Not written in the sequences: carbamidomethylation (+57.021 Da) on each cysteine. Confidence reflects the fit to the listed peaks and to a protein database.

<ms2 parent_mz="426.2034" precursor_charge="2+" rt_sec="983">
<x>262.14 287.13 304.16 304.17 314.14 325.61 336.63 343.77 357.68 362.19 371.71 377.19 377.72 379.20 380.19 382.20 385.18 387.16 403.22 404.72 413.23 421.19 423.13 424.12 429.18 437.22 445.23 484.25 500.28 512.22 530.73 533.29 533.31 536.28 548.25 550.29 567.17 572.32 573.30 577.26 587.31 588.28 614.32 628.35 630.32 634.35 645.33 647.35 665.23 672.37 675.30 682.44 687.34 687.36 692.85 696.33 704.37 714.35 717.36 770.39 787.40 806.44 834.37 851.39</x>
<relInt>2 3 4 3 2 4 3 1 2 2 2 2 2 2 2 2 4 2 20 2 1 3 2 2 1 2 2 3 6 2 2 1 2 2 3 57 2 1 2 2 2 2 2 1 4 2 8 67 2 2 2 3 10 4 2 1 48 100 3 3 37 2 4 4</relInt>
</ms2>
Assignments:
304.16: y2
403.22: y3
550.29: y4
647.35: y5
704.37: y6
548.25: b5
287.13: y2-17
630.32: y5-17
687.34: y6-17
385.18: b4-64
484.25: b5-64
Leading candidate: M[+15.9949]GPFVER
Chance of being right: 99%
Modifications: oxidation on M1
Chemical formula: C37H58N10O11S
Precursor error: -9.9 ppm
Measured neutral mass: 850.392 Da
Order not shown by the fragments: E6-R7

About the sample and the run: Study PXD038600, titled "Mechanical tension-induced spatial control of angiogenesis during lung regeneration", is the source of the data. Sample: Mus musculus. The study asks how altered mechanical forces after unilateral pneumonectomy spatially control blood vessel formation during mouse lung regrowth. Extracellular matrix was isolated from proximal and peripheral lung regions of sham-operated and pneumonectomy-treated mice (three each) and profiled by proteomics. Sample conditions: strain: C57BL/6; material: lung; extract: extracellular matrix. Proteins were digested with trypsin. MS used: Q Exactive HF.